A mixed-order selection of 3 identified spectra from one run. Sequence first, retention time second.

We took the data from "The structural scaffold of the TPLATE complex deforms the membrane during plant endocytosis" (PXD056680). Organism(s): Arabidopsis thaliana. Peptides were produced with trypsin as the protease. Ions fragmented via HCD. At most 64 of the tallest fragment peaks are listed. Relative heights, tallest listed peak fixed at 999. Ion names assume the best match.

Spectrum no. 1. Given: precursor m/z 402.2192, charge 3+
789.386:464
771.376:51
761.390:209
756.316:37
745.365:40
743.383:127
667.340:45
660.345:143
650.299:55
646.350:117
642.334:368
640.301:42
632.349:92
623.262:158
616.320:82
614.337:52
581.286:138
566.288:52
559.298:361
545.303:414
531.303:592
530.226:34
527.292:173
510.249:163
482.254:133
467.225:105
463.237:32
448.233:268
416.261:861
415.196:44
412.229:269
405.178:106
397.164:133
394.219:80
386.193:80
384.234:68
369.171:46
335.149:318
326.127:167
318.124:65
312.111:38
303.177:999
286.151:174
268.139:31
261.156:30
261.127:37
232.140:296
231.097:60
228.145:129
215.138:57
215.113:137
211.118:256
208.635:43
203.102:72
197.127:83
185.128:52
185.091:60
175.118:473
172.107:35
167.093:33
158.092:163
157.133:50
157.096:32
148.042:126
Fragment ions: y1+ +R 175.12; y2+ +G 232.14; y3+ +A 303.18; y4+ +I 416.26; y4++ 208.64; y5+ +E 545.30; y6+ +T 646.35; b2+ +AR 228.15; b4+ +PS 412.23; b5+ +F 559.30; b6+ +T 660.35; b7+ +E 789.39; y1-NH3+ 158.09; y2-NH3+ 215.11; y3-NH3+ 286.15; y5-H2O+ 527.29; b2-NH3+ 211.12; b4-H2O+ 394.22; b6-H2O+ 642.33; b7-H2O+ 771.38; b7-H2O++ 386.19; a4+ 384.23; a5+ 531.30; a6+ 632.35; a7+ 761.39; internal-PS-CO 157.10; internal-IA-CO 157.13; internal-PS 185.09; internal-IA 185.13; internal-TE-CO 203.10; internal-TE 231.10
First choice: ARPSFTEIAGR
Probability: 99%
Competing matches: n/a
Retention time: 26.5 min

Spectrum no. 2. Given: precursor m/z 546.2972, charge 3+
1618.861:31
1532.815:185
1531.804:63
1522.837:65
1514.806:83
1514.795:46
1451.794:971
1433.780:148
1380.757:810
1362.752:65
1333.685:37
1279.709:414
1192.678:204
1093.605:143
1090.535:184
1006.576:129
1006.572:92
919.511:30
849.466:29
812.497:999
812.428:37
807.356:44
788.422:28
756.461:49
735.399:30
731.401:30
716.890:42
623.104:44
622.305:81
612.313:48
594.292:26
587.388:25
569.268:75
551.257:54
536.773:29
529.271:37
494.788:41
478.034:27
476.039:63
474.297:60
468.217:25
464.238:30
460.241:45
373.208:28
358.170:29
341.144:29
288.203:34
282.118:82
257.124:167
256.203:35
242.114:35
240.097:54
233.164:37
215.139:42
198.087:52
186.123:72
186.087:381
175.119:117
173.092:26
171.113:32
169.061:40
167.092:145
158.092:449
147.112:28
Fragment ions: y1+ +R 175.12; y2+ +L 288.20; y4+ +SV 474.30; y5+ +L 587.39; y7+ +PQ 812.50; y8+ +H(cam) 1006.58; y9+ +S 1093.61; y10+ +V 1192.68; y11+ +S 1279.71; y12+ +T 1380.76; y13+ +A 1451.79; y14+ +A 1522.84; b2+ +NA 186.09; b3+ +A 257.12; b4+ +T 358.17; y8-H2O++ 494.79; y12-H2O+ 1362.75; y13-H2O+ 1433.78; b2-NH3+ 169.06; b3-NH3+ 240.10; b4-NH3+ 341.14; a2+ 158.09; internal-AT 173.09; internal-SH(cam) 282.12; internal-SVSH(cam) 468.22
First choice: NAATSVSH(cam)PQLSVLR
Probability: 90%
Competing matches: n/a
Retention time: 38.6 min

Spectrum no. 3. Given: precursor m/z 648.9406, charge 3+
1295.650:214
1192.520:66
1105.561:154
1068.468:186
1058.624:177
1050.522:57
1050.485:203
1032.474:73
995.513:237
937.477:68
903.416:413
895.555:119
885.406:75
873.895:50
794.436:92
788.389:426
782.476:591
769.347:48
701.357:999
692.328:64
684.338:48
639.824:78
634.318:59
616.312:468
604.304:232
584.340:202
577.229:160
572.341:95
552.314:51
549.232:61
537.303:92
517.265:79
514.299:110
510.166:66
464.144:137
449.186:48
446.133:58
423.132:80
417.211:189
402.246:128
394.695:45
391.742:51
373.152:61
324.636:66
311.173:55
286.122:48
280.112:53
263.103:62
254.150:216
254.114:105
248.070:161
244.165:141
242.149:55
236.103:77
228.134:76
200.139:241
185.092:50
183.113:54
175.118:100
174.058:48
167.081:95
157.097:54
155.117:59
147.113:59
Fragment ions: y1+ +R 175.12; y3+ +NL 402.25; y5+ +SD 604.30; y6+ +P 701.36; y7+ +S 788.39; y7++ 394.70; y8+ +D 903.42; y9+ +F 1050.49; b2+ +C(cam)S 248.07; b4+ +SE 464.14; b5+ +I 577.23; y8-H2O+ 885.41; y9-H2O+ 1032.47; b4-H2O+ 446.13; a5+ 549.23; internal-C(cam)FD 423.13; internal-SC(cam)FD 510.17
First choice: C(cam)SSEIASC(cam)FDSPSDNLR
Probability: 99%
Competing matches: n/a
Retention time: 53.1 min